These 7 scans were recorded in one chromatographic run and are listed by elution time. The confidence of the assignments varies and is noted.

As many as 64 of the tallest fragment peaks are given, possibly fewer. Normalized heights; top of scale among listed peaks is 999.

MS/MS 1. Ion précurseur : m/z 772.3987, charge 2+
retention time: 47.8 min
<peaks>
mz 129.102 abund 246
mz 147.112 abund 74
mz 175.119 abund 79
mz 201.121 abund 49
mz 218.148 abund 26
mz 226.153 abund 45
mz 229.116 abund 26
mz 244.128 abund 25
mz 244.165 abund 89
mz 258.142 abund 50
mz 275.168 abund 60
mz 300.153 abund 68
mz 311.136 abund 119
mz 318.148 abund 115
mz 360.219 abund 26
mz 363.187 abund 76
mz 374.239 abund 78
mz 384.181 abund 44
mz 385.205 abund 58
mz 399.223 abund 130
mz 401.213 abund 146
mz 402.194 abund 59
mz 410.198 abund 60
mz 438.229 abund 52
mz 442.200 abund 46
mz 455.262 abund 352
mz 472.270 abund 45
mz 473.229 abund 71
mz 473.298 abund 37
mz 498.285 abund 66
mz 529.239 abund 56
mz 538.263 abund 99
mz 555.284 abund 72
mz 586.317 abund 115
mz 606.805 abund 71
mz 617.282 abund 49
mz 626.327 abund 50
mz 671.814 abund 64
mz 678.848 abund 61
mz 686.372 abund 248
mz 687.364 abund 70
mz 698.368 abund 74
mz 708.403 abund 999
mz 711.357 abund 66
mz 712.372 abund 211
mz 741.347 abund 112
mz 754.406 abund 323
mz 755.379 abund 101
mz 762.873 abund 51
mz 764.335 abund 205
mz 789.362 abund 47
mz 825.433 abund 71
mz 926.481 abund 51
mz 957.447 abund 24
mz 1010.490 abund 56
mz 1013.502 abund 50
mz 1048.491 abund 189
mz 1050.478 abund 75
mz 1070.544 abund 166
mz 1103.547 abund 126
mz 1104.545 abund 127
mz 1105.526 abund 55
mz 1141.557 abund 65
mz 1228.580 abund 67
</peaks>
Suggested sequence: ADKSAGSTAPAPEAAAK selected as M+1
Estimated probability: 90%
Mods: none
Elemental formula: C64H107N19O25
Fragment assignments: 147.112: y1; 218.148: y2; 360.219: y4; 586.317: y6; 754.406: y8; 825.433: y9; 926.481: y10; 1013.502: y11; 1070.544: y12; 1141.557: y13; 1228.580: y14; 678.848: y15 2+; 402.194: b4; 473.229: b5; 617.282: b7; 789.362: b9; 957.447: b11; 129.102: y1-H2O; 201.121: y2-NH3; 384.181: b4-H2O; 762.873: p-H2O 2+

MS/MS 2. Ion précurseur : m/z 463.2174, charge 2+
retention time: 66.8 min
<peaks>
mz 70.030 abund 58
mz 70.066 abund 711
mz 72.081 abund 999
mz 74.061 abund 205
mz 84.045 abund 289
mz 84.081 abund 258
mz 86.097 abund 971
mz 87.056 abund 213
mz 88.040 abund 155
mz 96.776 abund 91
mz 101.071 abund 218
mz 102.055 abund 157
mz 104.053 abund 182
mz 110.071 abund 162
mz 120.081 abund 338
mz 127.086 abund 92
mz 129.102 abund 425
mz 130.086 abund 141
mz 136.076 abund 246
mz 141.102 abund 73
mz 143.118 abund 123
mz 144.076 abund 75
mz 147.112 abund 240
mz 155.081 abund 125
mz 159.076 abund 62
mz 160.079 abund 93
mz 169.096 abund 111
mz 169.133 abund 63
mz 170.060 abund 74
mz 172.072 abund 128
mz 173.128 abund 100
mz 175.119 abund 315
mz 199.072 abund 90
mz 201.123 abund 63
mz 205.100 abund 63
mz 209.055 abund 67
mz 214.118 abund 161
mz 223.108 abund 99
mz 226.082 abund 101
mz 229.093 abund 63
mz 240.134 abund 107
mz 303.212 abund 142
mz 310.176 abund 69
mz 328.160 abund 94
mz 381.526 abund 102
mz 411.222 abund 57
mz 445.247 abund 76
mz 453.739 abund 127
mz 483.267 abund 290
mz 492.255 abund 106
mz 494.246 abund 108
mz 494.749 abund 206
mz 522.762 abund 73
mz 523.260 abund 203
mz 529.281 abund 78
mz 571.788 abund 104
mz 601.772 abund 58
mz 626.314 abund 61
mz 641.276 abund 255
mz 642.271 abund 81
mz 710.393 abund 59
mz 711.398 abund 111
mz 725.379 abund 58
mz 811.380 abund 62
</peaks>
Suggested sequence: NGLDDTYK
Estimated probability: 90%
Mods: none
Elemental formula: C39H60N10O16
Precursor error: +1.5 ppm
Fragment assignments: 147.112: y1; 310.176: y2; 411.222: y3; 641.276: y5; 811.380: y7; 172.072: b2; 129.102: y1-H2O; 130.086: y1-NH3; 87.056: a1; 144.076: a2; 74.061: immonium T; 84.081: immonium K-NH3; 86.097: immonium L/I; 88.040: immonium D; 136.076: immonium Y

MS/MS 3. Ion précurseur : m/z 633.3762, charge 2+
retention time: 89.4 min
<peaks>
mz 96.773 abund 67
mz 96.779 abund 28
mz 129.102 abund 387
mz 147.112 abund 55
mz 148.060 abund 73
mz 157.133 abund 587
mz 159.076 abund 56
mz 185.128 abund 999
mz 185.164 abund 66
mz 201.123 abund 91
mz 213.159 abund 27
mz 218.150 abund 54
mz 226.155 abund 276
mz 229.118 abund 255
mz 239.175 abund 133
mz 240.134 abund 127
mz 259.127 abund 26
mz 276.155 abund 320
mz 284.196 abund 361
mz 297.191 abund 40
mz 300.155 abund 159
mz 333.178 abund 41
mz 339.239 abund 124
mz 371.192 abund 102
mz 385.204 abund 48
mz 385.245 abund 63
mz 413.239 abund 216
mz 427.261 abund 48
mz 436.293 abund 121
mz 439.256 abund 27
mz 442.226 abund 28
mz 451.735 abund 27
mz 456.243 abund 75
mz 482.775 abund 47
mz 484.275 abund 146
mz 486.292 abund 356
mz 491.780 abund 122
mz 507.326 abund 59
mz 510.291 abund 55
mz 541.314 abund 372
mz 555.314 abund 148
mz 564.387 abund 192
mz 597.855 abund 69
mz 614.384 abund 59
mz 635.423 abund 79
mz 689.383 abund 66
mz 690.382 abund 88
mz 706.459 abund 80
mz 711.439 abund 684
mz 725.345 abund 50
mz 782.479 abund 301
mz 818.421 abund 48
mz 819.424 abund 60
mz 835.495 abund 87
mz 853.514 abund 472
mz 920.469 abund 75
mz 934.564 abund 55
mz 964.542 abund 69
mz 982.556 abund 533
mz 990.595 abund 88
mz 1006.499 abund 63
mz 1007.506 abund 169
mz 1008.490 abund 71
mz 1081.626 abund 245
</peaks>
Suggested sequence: ALVEAAPKPIKE
Estimated probability: 99%
Mods: none
Elemental formula: C58H100N14O17
Precursor error: -1.0 ppm
Fragment assignments: 148.060: y1; 276.155: y2; 486.292: y4; 614.384: y5; 711.439: y6; 782.479: y7; 853.514: y8; 427.261: y8 2+; 982.556: y9; 491.780: y9 2+; 1081.626: y10; 541.314: y10 2+; 597.855: y11 2+; 185.128: b2; 284.196: b3; 413.239: b4; 484.275: b5; 555.314: b6; 439.256: b9 2+; 990.595: b10; 259.127: y2-NH3; 835.495: y8-H2O; 964.542: y9-H2O; 482.775: y9-H2O 2+; 157.133: a2; 385.245: a4; 185.164: internal LV-CO; 201.123: internal VE-CO; 213.159: internal LV; 226.155: internal PK; 229.118: internal VE; 240.134: internal AAP; 297.191: internal APK; 300.155: internal VEA; 339.239: internal KPI; 371.192: internal VEAA; 436.293: internal PKPI; 564.387: internal PKPIK

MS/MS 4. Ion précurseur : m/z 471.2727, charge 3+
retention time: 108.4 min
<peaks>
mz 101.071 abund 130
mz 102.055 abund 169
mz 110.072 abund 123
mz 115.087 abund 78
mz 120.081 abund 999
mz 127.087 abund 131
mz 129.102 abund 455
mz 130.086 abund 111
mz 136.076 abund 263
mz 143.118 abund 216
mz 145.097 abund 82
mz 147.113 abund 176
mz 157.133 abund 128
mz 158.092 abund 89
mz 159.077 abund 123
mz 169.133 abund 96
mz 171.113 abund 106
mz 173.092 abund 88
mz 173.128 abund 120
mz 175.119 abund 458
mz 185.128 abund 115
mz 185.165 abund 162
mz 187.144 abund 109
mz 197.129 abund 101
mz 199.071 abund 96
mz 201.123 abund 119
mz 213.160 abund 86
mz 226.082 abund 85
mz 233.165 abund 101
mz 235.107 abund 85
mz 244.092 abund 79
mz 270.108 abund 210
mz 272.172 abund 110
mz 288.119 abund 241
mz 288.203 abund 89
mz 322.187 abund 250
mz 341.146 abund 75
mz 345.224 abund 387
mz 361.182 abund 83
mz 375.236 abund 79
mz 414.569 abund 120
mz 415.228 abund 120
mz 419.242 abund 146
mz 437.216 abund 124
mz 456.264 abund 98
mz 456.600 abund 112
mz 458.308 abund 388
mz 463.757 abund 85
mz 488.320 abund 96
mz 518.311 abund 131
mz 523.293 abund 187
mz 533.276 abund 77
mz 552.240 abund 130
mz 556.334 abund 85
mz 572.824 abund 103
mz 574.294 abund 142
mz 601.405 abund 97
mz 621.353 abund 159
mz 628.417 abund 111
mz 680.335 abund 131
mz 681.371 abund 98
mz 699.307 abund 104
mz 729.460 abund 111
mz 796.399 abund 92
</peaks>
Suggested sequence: DK[Carbamidomethyl]RPETGLLGLR
Estimated probability: 30%
Close rivals: [Carbamidomethyl]-DKRPETGLLGLR [30%]; D[Carbamidomethyl]KRPETGLLGLR [10%]
The peaks do not settle the modification site.
Fragment assignments under the best match: 175.119: y1; 288.203: y2; 345.224: y3; 458.308: y4; 628.417: y6; 729.460: y7; 556.334: y10 2+; 158.092: y1-NH3; 102.055: immonium E

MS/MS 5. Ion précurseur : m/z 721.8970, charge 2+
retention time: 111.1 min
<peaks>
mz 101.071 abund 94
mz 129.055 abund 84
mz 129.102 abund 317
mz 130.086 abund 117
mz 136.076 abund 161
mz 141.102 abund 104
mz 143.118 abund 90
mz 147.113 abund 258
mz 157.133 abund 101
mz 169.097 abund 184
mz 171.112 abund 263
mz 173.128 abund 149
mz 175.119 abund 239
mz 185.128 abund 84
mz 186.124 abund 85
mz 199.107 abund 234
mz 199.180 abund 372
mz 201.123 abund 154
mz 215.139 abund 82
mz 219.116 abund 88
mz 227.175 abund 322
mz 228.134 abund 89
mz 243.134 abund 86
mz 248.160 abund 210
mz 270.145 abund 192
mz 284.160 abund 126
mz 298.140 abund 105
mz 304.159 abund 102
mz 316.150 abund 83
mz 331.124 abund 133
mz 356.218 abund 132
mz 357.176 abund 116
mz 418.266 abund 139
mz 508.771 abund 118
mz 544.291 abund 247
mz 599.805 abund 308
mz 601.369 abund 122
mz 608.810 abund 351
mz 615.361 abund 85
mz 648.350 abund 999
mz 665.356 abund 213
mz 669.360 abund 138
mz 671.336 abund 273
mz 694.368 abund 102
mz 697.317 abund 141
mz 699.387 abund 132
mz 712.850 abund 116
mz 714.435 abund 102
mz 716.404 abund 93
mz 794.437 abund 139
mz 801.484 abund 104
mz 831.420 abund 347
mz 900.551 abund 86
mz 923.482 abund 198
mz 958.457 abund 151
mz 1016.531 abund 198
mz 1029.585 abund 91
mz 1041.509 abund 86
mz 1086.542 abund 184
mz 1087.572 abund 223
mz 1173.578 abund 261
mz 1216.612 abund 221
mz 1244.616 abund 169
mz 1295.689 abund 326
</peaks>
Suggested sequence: LLEAK[Carbamidomethyl]DDALIER
Estimated probability: 90%
Mods: carbamidomethylation on K5
Elemental formula: C62H107N17O22
Precursor error: +1.2 ppm
Fragment assignments: 175.119: y1; 304.159: y2; 601.369: y5; 831.420: y7; 1016.531: y8; 508.771: y8 2+; 1087.572: y9; 544.291: y9 2+; 1216.612: y10; 608.810: y10 2+; 665.356: y11 2+; 227.175: b2; 356.218: b3; 599.805: y10-H2O 2+; 199.180: a2

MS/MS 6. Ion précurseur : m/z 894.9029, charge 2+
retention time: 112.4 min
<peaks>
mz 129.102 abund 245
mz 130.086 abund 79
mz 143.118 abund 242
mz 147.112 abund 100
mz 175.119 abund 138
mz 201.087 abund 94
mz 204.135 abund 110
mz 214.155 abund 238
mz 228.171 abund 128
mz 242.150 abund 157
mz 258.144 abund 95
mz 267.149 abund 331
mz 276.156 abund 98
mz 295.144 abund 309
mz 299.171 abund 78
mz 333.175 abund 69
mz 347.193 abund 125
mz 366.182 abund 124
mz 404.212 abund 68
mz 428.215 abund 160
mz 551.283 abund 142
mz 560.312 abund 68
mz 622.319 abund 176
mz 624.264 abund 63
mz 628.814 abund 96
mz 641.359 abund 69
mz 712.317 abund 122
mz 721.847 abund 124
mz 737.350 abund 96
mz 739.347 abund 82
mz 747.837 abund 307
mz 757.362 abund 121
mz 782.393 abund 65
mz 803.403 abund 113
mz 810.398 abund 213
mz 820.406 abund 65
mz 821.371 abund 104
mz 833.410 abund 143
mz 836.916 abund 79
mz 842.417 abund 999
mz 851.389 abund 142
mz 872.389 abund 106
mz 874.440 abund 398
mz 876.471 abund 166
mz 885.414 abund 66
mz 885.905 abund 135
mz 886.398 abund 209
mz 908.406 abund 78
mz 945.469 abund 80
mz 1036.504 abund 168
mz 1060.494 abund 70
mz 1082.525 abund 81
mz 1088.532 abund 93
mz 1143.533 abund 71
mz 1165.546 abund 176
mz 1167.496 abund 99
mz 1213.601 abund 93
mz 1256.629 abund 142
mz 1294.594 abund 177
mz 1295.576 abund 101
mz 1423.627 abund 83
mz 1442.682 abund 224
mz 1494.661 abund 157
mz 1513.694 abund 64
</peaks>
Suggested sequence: FFAEEEK[Carbamidomethyl]NDAGFAEK
Estimated probability: 70%
Fragment assignments: 147.112: y1; 276.156: y2; 347.193: y3; 551.283: y5; 622.319: y6; 737.350: y7; 851.389: y8; 1036.504: y9; 1165.546: y10; 1294.594: y11; 1423.627: y12; 712.317: y12 2+; 1494.661: y13; 747.837: y13 2+; 821.371: y14 2+; 295.144: b2; 366.182: b3; 624.264: b5; 1167.496: b9; 129.102: y1-H2O; 130.086: y1-NH3; 258.144: y2-H2O; 267.149: a2; 885.905: p-H2O 2+; 886.398: p-NH3 2+

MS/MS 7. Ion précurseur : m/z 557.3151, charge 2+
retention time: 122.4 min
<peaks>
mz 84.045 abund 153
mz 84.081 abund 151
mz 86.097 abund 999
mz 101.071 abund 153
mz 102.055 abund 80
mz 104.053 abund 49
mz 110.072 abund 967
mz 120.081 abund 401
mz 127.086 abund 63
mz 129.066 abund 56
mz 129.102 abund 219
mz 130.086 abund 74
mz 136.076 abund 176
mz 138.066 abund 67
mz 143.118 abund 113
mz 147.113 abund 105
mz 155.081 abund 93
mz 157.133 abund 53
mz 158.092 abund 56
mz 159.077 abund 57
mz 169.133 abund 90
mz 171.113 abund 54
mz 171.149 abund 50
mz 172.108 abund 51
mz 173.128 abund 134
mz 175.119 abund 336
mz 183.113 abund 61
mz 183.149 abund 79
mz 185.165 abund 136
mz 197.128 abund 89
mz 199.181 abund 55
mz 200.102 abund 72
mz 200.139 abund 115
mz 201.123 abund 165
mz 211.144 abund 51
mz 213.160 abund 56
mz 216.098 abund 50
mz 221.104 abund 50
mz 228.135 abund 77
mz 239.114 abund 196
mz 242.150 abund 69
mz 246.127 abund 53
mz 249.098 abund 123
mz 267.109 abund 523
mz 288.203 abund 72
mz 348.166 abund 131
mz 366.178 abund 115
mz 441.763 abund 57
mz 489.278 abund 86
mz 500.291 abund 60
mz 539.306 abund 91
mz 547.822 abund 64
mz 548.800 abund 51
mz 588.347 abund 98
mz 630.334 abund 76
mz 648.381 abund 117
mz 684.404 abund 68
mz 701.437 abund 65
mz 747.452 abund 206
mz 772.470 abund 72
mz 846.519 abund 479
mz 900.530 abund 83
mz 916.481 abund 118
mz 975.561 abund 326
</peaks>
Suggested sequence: HEVVNFVLR selected as M+1
Estimated probability: 99%
Mods: none
Elemental formula: C51H81N15O13
Fragment assignments: 175.119: y1; 288.203: y2; 648.381: y5; 747.452: y6; 846.519: y7; 975.561: y8; 267.109: b2; 366.178: b3; 158.092: y1-NH3; 249.098: b2-H2O; 348.166: b3-H2O; 239.114: a2; 185.165: internal VL-CO; 213.160: internal VL; 84.045: immonium E-H2O; 86.097: immonium L/I; 102.055: immonium E; 110.072: immonium H; 120.081: immonium F

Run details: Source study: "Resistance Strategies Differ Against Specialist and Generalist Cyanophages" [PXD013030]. The study examines how naturally resistant marine Synechococcus cyanobacteria resist infection by specialist and generalist cyanophages, and whether resistance acts outside the cell (blocking entry) or inside it (arrest during infection). Proteomics was run on cyanobacterial cultures infected with cyanophages, plus an uninfected culture. Sample conditions: organism: Synechococcus; treatment: cyanophage infection. Digestion was done with trypsin. Instrument: Q Exactive (fragmentation by HCD).